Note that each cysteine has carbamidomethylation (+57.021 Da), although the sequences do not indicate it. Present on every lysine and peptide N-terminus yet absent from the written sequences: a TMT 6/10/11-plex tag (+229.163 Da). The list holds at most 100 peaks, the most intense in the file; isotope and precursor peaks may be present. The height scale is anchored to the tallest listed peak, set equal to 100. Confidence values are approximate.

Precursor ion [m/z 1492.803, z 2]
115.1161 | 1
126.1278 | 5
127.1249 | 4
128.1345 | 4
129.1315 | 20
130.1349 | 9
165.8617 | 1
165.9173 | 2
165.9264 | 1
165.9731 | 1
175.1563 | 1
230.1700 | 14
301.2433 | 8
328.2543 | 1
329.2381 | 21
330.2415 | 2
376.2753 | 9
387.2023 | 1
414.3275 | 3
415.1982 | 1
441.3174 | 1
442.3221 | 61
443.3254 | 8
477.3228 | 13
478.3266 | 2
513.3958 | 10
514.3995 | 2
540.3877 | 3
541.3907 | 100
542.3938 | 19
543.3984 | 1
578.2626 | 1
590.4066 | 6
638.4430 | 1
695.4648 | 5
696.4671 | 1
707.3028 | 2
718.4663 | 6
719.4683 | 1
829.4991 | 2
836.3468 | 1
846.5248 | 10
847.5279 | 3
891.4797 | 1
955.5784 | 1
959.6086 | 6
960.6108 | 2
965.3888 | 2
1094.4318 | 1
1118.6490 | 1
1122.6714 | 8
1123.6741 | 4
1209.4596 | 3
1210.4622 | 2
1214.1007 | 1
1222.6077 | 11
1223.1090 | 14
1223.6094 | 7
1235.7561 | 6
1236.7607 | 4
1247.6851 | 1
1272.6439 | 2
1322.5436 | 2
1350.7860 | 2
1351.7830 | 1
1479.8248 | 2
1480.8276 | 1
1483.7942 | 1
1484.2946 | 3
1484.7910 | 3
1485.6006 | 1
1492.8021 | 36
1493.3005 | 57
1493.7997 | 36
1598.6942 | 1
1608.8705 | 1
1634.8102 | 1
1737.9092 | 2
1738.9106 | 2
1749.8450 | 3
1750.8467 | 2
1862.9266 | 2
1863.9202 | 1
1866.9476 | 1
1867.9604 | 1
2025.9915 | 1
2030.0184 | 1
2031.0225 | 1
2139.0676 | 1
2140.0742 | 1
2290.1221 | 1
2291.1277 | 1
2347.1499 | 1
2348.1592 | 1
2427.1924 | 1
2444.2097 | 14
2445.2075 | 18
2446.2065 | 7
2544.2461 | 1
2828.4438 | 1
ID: VLVPGPYYEEEEDIYIQQITK (0.99)
Monoisotopic mass: 2983.5836 Da
Bond coverage: 19 of 20
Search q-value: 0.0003
Protein match: DUF4198 domain-containing protein (DQK91_18590, A0A6P1ZCS2)
Protein's organism: Oceanidesulfovibrio marinus
Neutral mass: 2983.591 Da
Peak identities:
| m/z | ion |
|---|---|
| 541.39 | b3 |
| 442.32 | b2 |
| 1493.30 | parent^2+ isotope |
| 1492.80 | parent^2+ |
| 1493.80 | parent^2+ 2nd isotope |
| 329.24 | b1 |
| 129.13 | reporter ion |
| 542.39 | b3 isotope |
| 2445.21 | y18 isotope |
| 2444.21 | y18 |
| 230.17 | cleaved tag |
| 1223.11 | y18^2+ isotope |
| 477.32 | y2 |
| 1222.61 | y18^2+ |
| 846.52 | y5 |
| 513.40 | a3 |
| 376.28 | y1 |
| 130.13 | reporter ion |
| 443.33 | b2 isotope |
| 1122.67 | y7 |
| 301.24 | a1 |
| 2446.21 | y18 2nd isotope |
| 1223.61 | y18^2+ 2nd isotope |
| 718.47 | y4 |
| 1235.76 | y8 |
| 590.41 | y3 |
| 959.61 | y6 |
| 126.13 | reporter ion |
| 695.46 | b5 |
| 128.13 | reporter ion |
| 1236.76 | y8 isotope |
| 127.12 | reporter ion |
| 1123.67 | y7 isotope |
| 414.33 | a2 |
| 847.53 | y5 isotope |
| 1484.79 | parent-NH3^2+ isotope |
| 1484.29 | parent-NH3^2+ |
| 1749.85 | b13 |
| 1479.82 | y10 |
| 960.61 | y6 isotope |
| 1750.85 | b13 isotope |
| 330.24 | b1 isotope |
| 1350.79 | y9 |
| 514.40 | a3 isotope |
| 829.50 | y5-NH3 |
| 707.30 | PGPYYE internal |
| 478.33 | y2 isotope |
| 1862.93 | b14 |
| 1737.91 | y12 |
| 1738.91 | y12 isotope |
| 543.40 | b3 2nd isotope |
| 2140.07 | b16 isotope |
| 578.26 | PGPYY internal |
| 1608.87 | y11 |
| 719.47 | y4 isotope |
| 2030.02 | y14 |
| 638.44 | b4 |
| 1483.79 | parent-H2O^2+ |
| 1247.69 | b9 |
| 1867.96 | y13 isotope |
| 2290.12 | y16 |
| 2025.99 | b15 |
| 1351.78 | y9 isotope |
| 2291.13 | y16 isotope |
| 2347.15 | y17 |
| 415.20 | PGPY internal |
| 955.58 | b7 |
| 1118.65 | b8 |
| 1863.92 | b14 isotope |
| 1866.95 | y13 |
| 1480.83 | y10 isotope |
| 2348.16 | y17 isotope |
| 2031.02 | y14 isotope |
| 1634.81 | b12 |
| 696.47 | b5 isotope |
| 1214.10 | y18-NH3^2+ |
| 2139.07 | b16 |

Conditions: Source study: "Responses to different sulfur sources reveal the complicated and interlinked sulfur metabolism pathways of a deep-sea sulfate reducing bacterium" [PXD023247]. The analysed material came from Oceanidesulfovibrio marinus. Experimental condition: run type: fraction series; strain: CS1; material: cells. The enzyme used for digestion was trypsin. Mass spectrometer: Q Exactive Plus. Fragmentation method: HCD.